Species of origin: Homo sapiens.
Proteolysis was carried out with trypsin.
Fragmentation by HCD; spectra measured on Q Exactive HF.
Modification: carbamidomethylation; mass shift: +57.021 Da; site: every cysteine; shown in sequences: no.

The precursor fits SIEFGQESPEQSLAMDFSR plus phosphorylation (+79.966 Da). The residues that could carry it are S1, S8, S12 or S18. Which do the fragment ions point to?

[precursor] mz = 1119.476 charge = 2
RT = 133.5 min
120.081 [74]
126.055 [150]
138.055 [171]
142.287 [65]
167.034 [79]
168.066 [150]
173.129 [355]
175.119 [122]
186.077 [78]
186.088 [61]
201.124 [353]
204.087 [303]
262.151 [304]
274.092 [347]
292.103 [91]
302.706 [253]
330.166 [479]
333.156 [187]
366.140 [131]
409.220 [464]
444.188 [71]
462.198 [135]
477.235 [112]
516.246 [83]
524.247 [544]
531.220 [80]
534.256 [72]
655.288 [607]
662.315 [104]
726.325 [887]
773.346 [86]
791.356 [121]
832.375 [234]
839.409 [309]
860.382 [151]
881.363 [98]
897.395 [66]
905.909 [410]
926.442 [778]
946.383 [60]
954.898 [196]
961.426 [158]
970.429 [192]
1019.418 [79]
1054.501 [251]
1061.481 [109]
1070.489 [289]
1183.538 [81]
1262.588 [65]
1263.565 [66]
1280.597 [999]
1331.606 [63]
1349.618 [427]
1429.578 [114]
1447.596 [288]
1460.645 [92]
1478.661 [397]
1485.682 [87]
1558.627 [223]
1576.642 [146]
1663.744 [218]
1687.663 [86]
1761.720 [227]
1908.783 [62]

When tested against y8 at 926.442, y9 at 1054.501 and y11 at 1280.597, the placement at S8 holds and the placement at S12 does not. The fragment evidence, b2 at 201.124, b3 at 330.166 and y12 at 1447.596, agrees with S8 but not with S1. Judged by y6 at 726.325, y8 at 926.442 and y11 at 1280.597, the fit is to S8 and not to S18. The answer is S8, corresponding to SIEFGQES(+79.97)PEQSLAMDFSR.

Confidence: 99%
Fragment ions: imm. F (120.081), a2 (173.129), y1 (175.119), internal-GQ (186.088), b2 (201.124), y2 (262.151), b3 (330.166), internal-FGQ (333.156), y3 (409.220), internal-EFGQ (462.198), b4 (477.235), b5-H2O (516.246), y4 (524.247), b5 (534.256), y5 (655.288), b6 (662.315), y6 (726.325), b7-H2O (773.346), b7 (791.356), y15-H3PO4(2+) (832.375), y7 (839.409), b8-H3PO4 (860.382), y15(2+) (881.363), y16-H3PO4(2+) (905.909), y8 (926.442), y16-NH3(2+) (946.383), y16(2+) (954.898), y17-H3PO4(2+) (970.429), y17(2+) (1019.418), y9 (1054.501), parent-H3PO4(2+) (1070.489), y10 (1183.538), y11-H2O (1262.588), y11-NH3 (1263.565), y11 (1280.597), y12-H3PO4 (1349.618), y12-H2O (1429.578), y12 (1447.596), y13-H3PO4 (1478.661), b14-H3PO4 (1485.682), y13-H2O (1558.627), y13 (1576.642), y15-H3PO4 (1663.744), y14-NH3 (1687.663), y15 (1761.720), y16 (1908.783)